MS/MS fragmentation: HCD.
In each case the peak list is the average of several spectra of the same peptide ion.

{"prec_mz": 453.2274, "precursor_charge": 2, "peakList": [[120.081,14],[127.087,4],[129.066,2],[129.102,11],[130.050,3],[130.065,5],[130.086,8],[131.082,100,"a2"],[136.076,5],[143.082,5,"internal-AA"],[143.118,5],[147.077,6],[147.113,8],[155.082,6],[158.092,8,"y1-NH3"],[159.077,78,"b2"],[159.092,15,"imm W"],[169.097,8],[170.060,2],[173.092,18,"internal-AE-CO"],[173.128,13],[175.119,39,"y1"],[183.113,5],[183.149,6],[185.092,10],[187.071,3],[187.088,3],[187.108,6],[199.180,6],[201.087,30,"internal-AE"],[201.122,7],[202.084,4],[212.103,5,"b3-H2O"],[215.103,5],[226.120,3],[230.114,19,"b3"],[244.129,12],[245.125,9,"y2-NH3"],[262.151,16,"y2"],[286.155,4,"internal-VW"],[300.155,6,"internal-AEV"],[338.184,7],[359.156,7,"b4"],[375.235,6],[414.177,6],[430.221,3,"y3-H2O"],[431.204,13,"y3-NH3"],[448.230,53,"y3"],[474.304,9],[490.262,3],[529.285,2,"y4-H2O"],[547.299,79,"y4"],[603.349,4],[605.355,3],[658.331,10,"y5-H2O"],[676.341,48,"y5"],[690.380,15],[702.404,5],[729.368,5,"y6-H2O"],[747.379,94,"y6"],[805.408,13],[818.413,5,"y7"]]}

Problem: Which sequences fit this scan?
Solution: SAAEVWSR - 99%

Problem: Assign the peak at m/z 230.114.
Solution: m/z 230.114 is assigned as b3, that is, the first 3 residues (SAA), charge 1+.

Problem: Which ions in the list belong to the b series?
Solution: b2, b3 and b4.

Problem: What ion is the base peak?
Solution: m/z 131.082 is a2: the first 2 residues (SA), charge 1+, minus CO.

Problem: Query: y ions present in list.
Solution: y1, y2, y3, y4, y5, y6 and y7.